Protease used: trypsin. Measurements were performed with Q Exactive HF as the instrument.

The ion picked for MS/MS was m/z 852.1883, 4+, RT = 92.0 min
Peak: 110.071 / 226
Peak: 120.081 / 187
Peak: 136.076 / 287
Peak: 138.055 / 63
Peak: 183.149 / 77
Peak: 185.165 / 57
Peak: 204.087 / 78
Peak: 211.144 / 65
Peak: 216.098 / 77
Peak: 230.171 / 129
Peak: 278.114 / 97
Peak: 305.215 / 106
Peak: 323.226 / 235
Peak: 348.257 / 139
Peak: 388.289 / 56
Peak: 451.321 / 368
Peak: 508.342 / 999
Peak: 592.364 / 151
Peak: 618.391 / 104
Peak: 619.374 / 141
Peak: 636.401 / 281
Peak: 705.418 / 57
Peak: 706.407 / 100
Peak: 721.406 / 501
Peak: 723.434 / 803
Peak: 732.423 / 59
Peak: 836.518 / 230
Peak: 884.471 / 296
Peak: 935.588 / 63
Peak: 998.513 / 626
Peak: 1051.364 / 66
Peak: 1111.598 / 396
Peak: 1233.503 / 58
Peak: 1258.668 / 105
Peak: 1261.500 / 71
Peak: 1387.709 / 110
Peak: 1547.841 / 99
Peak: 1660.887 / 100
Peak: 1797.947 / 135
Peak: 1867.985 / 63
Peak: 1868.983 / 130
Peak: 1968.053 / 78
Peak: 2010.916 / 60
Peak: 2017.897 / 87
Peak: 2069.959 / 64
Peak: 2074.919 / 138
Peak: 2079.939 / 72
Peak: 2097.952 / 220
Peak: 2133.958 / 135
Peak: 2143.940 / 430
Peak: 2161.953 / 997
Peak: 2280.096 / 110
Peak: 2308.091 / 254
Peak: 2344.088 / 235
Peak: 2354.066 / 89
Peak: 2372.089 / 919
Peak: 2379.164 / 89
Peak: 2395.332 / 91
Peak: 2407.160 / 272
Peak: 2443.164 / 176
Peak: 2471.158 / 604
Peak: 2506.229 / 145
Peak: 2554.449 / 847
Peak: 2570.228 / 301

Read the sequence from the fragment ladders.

The uncharged mass of the precursor at m/z 852.1883 (4+) is 3404.724 Da.

y series, read from the C-terminus, beginning at water plus a proton (19.018):
y1 451.321: +432.303 = K(+304.21)
y2 508.342: +57.021 = G
y3 636.401: +128.059 = Q
y4 723.434: +87.033 = S
y5 836.518: +113.084 = L/I
y6 935.588: +99.070 = V
Remaining mass between the last y ion and MH+: 2470.14 = an open gap

b ions read from the N-terminal end; the starting point is a proton (1.007):
b? 592.364: +591.357 = tentatively M + R, after taking off the terminal +304.21, order unknown
b? 721.406: +129.042 = E
b? 884.471: +163.065 = Y
b? 998.513: +114.042 = N
b? 1111.598: +113.085 = L/I
b? 1258.668: +147.070 = F
b? 1387.709: +129.041 = E
b? 2017.897: +630.188 = an open gap
b? 2074.919: +57.022 = G
b? 2161.953: +87.034 = S
b? 2372.089: +210.136 = tentatively L/I + P, order unknown
b? 2471.158: +99.069 = V
b? 2570.228: +99.070 = V

These steps get as far as <591.357>EYNLFE<630.188>GS<210.136>VVLSQGK[TMTpro], leaving the gaps open. Leu and Ile weigh the same, so both are written L.

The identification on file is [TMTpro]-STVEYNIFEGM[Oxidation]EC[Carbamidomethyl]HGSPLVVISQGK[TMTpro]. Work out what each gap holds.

[TMTpro]-STV accounts for the 591.357 gap (calc. 591.355).
GM[Oxidation]EC[Carbamidomethyl]H accounts for the 630.188 gap (calc. 630.189).
PL accounts for the 210.136 gap (calc. 210.137).
Its calculated mass is 3404.724 Da, and the precursor gives 3404.724.

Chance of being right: 99%
Fragment ions:
  110.071 immonium H
  120.081 immonium F
  136.076 immonium Y
  183.149 internal PL-CO
  211.144 internal PL
  216.098 internal SQ
  278.114 internal YN
  305.215 tag ion
  451.321 y1+
  508.342 y2+
  592.364 b3+
  618.391 y3-H2O+
  619.374 y3-NH3+
  636.401 y3+
  705.418 y4-H2O+
  706.407 y4-NH3+
  721.406 b4+
  723.434 y4+
  836.518 y5+
  884.471 b5+
  935.588 y6+
  998.513 b6+
  1111.598 b7+
  1258.668 b8+
  1387.709 b9+
  1797.947 y14-NH3+
  2010.916 b15-CH4SO+
  2017.897 b14+
  2074.919 b15+
  2097.952 b16-CH4SO+
  2133.958 a16+
  2143.940 b16-H2O+
  2161.953 b16+
  2308.091 b18-CH4SO+
  2344.088 a18+
  2354.066 b18-H2O+
  2372.089 b18+
  2407.160 b19-CH4SO+
  2443.164 a19+
  2471.158 b19+
  2506.229 b20-CH4SO+
  2570.228 b20+